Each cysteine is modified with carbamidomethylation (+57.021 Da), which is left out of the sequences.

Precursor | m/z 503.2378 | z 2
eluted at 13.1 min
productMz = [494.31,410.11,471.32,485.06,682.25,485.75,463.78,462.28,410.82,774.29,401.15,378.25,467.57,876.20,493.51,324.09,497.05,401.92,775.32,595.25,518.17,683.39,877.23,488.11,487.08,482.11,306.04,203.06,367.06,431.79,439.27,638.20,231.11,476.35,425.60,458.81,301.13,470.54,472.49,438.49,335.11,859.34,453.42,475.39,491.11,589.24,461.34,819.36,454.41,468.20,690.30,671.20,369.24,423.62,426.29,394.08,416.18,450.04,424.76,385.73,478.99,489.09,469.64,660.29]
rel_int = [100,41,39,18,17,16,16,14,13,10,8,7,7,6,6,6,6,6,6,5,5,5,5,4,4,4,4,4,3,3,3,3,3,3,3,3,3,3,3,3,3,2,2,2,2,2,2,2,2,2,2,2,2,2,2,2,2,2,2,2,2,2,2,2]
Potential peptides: {"ADHSLM[Oxidation]TSK": 0.99}
Formula: C40H68N12O16S
Error: +1.3 ppm
Explained intensity: 41%
Precursor neutral mass: 1004.461 Da
Peptide ends: one end was not made by the enzyme
Assignments:
306.04 → b3-H2O
324.09 → b3
335.11 → y3
410.11 → y7 2+
482.11 → y4
494.31 → precursor-H2O 2+
595.25 → y5
671.20 → b6
682.25 → y6
683.39 → y6 M+1
819.36 → y7
859.34 → b8

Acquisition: The measurements used Orbitrap Fusion ETD as the mass spectrometer and CID for fragmentation. Low-resolution MS/MS; allow 0.5 m/z on fragment masses. These are synthetic peptides, not a digest.